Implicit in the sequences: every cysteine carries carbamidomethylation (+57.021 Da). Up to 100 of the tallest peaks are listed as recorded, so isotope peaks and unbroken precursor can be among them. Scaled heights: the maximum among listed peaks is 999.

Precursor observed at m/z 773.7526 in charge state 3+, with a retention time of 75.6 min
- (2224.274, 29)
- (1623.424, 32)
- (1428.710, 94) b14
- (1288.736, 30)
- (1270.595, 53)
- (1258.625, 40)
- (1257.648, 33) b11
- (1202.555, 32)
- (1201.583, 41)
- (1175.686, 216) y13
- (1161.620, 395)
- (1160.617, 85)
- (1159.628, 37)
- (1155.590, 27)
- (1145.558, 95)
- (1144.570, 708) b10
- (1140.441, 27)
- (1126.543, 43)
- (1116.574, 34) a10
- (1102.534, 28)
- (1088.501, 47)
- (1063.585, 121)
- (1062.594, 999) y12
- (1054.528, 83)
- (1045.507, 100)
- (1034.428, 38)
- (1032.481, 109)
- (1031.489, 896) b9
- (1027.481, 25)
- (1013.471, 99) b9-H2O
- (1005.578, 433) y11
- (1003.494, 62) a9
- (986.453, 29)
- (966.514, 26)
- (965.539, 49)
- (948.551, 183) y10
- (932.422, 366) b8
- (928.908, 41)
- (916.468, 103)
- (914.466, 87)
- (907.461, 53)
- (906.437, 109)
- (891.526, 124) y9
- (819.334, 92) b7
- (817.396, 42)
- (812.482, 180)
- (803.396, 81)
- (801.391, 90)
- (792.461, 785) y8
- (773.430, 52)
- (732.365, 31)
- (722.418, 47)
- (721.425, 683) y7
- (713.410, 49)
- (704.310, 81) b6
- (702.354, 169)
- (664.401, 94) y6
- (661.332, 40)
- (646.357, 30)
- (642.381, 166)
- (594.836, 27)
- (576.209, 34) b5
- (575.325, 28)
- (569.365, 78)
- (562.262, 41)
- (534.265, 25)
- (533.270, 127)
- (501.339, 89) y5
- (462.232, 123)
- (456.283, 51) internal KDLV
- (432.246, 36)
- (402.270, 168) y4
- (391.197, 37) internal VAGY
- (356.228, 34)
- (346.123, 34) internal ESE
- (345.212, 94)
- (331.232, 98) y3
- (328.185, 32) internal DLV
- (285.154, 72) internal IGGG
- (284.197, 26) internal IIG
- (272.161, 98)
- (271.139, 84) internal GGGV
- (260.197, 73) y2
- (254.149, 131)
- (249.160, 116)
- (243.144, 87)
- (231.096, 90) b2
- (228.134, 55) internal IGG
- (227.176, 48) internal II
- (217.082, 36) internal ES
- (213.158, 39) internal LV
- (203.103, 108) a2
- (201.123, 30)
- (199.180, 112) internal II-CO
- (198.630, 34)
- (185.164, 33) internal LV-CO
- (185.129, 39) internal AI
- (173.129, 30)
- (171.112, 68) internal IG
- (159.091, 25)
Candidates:
- TESEEKDLVIIGGGVAGYVAAIK (very high, 99%)
PTMs: none; Error: -0.4 ppm; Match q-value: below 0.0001; From protein: Dihydrolipoyl dehydrogenase (SMACR_08297, A0A8S8ZJB7); Location: 35-57; Cleavage: one end was not made by the enzyme; Order not fixed by the main ion series: T1-E2, S3-E5, I22-K23

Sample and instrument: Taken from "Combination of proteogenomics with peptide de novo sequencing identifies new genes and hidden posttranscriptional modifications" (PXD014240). Source organism: Sordaria macrospora. Recorded for this sample: strain: R19027 (wild type); genotype: wild type; genome: PRJNA391581; material: mycelium; time: 7 days; medium: BMM liquid medium; method: trypsin digestion, pH 8. Digest: trypsin.